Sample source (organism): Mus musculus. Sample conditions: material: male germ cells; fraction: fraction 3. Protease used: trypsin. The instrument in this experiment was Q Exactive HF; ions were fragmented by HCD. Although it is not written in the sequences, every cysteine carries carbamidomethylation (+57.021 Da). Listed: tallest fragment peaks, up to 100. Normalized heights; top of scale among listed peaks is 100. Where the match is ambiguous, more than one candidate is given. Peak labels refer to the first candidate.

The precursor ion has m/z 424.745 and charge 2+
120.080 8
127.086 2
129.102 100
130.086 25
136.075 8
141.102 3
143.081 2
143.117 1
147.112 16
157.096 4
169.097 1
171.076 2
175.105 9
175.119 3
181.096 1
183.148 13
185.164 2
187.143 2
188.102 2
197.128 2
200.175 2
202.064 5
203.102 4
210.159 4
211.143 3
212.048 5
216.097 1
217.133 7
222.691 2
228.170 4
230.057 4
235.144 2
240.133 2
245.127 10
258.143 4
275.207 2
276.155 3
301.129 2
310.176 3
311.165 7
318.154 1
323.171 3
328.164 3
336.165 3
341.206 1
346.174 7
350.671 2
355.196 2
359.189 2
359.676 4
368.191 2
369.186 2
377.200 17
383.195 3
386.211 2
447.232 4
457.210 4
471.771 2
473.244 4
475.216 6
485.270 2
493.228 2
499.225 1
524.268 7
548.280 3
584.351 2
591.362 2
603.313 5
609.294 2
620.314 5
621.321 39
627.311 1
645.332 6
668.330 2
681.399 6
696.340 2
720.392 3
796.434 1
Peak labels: 120.08 = F immonium, 129.10 = y1-18, 130.09 = y1-17, 147.11 = y1, 200.18 = a2, 210.16 = b2-18, 211.14 = b2-17, 228.17 = b2, 258.14 = y2-18, 276.16 = y2, 311.17 = y5^2+, 328.16 = int(PFT-18), 346.17 = int(PFT), 359.19 = y3-18, 377.20 = y3, 475.22 = int(PFTE), 524.27 = y4, 603.31 = y5-18, 621.32 = y5, 720.39 = y6
Top hit: KVPFTEK (99%)
Mods: none
Calculated monoisotopic mass: 847.4804 Da
Matched intensity: 59%
Bonds covered: 6 of 6
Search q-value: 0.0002
Taxon: Mus musculus
Precursor neutral mass: 847.475 Da